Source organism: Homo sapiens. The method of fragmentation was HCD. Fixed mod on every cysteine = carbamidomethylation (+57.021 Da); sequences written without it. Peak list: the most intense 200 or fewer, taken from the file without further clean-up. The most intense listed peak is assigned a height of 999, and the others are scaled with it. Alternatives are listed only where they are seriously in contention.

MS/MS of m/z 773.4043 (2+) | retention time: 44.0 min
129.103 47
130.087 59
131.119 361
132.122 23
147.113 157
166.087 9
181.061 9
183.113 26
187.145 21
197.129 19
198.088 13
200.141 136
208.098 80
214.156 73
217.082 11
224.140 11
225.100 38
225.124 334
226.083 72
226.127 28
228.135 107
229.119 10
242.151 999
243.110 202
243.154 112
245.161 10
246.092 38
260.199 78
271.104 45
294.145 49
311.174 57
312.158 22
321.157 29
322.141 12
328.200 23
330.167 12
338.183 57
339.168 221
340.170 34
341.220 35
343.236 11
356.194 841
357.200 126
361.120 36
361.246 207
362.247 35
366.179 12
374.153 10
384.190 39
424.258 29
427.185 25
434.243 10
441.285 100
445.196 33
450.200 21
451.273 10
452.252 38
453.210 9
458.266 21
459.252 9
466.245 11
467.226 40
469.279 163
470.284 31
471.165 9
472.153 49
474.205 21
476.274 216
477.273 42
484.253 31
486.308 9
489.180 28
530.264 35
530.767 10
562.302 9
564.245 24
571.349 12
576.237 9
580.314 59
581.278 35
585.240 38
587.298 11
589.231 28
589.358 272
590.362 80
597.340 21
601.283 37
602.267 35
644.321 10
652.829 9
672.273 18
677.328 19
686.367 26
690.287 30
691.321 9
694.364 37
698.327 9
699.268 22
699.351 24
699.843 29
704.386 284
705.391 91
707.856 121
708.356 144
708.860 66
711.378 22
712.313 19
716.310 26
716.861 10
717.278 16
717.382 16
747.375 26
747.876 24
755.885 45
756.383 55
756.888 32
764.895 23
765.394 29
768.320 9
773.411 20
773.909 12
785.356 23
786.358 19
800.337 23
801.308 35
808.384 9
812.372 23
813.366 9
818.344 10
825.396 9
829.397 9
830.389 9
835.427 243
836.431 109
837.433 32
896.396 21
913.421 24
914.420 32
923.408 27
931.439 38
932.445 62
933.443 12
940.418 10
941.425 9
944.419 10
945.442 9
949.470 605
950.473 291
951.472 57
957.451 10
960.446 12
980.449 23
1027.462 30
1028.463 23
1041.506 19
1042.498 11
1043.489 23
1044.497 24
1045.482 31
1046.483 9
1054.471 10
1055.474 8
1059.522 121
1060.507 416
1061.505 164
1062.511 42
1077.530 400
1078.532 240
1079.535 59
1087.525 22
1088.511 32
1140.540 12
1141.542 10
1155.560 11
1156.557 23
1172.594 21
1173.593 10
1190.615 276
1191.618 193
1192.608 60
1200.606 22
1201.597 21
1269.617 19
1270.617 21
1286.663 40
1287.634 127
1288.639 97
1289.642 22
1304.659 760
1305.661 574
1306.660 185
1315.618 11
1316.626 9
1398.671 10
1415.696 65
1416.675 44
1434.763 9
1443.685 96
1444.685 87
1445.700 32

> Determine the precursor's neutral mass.
Applying (m/z − 1.00728) × 2 yields 1544.794 Da.

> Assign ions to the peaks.
147.113  y1 +K
260.199  y2 +I
361.246  y3 +T
476.274  y4 +D
589.358  y5 +L
704.386  y6 +D
835.427  y7 +M
949.470  y8 +N
1077.530  y9 +Q
1190.615  y10 +L
1304.659  y11 +N
652.829  y11++
716.861  y12++ +Q
242.151  b2 +IQ
356.194  b3 +N
469.279  b4 +L
597.340  b5 +Q
711.378  b6 +N
957.451  b8 +MD
129.103  y1-H2O
130.087  y1-NH3
343.236  y3-H2O
458.266  y4-H2O
459.252  y4-NH3
571.349  y5-H2O
932.445  y8-NH3
1059.522  y9-H2O
1060.507  y9-NH3
530.264  y9-H2O++
1172.594  y10-H2O
587.298  y10-NH3++
1287.634  y11-NH3
644.321  y11-NH3++
1415.696  y12-NH3
707.856  y12-H2O++
708.356  y12-NH3++
224.140  b2-H2O
225.124  b2-NH3
338.183  b3-H2O
339.168  b3-NH3
451.273  b4-H2O
452.252  b4-NH3
580.314  b5-NH3
825.396  b7-NH3
940.418  b8-NH3
214.156  a2
328.200  a3
441.285  a4
764.895  precursor-NH3++
200.141  int NL-CO
217.082  int DT
228.135  int NL
229.119  int DL
243.110  int QN
246.092  int NM
312.158  int LDT-H2O
330.167  int LDT
361.120  int NMD
374.153  int QNM
445.196  int DLDT
474.205  int NMDL
484.253  int QNLQ
489.180  int QNMD
226.127  b2-NH3 isotope
243.154  b2 isotope
340.170  b3-NH3 isotope
357.200  b3 isotope
362.247  y3 isotope
470.284  b4 isotope
477.273  y4 isotope
530.767  y9-H2O++ isotope
590.362  y5 isotope
705.391  y6 isotope
708.860  y12-NH3++ isotope
765.394  precursor-NH3++ isotope
836.431  y7 isotope
837.433  y7 2nd isotope
933.443  y8-NH3 isotope
941.425  b8-NH3 isotope
950.473  y8 isotope
951.472  y8 2nd isotope
1061.505  y9-NH3 isotope
1062.511  y9-NH3 2nd isotope
1078.532  y9 isotope
1079.535  y9 2nd isotope
1173.593  y10-H2O isotope
1191.618  y10 isotope
1288.639  y11-NH3 isotope
1289.642  y11-NH3 2nd isotope
1305.661  y11 isotope
1306.660  y11 2nd isotope

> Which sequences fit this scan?
IQNLQNMDLDTIK - almost certain